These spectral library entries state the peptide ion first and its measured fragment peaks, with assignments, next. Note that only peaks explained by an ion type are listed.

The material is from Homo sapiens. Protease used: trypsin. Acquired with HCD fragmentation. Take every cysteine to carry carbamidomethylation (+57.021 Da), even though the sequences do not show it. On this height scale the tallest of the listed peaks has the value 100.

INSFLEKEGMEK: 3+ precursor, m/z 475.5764
mz: 120.081 | int: 95 | label: imm. F
mz: 129.103 | int: 100 | label: y1-H2O+
mz: 130.087 | int: 47 | label: y1-NH3+
mz: 147.113 | int: 64 | label: y1+
mz: 174.088 | int: 11 | label: int NS-CO
mz: 202.082 | int: 27 | label: int NS
mz: 211.108 | int: 9 | label: b2-NH3+
mz: 228.135 | int: 13 | label: b2+
mz: 258.145 | int: 31 | label: y2-H2O+
mz: 276.156 | int: 11 | label: y2+
mz: 331.140 | int: 23 | label: int NSF-H2O
mz: 349.151 | int: 26 | label: int NSF
mz: 464.220 | int: 39 | label: y4+
mz: 482.243 | int: 36 | label: y8++
mz: 500.753 | int: 8 | label: b9-H2O++
mz: 555.779 | int: 39 | label: y9++
mz: 575.249 | int: 21 | label: y5-H2O+
mz: 593.261 | int: 33 | label: y5+
mz: 599.299 | int: 56 | label: y10++
mz: 631.299 | int: 12 | label: b11-NH3++
mz: 647.312 | int: 10 | label: y11-H2O++
mz: 647.805 | int: 77 | label: y11-NH3++
mz: 656.315 | int: 52 | label: y11++
mz: 721.354 | int: 27 | label: y6+
mz: 832.382 | int: 12 | label: y7-H2O+
mz: 850.403 | int: 47 | label: y7+
mz: 963.485 | int: 61 | label: y8+
mz: 1110.545 | int: 9 | label: y9+
Probability correct: 99%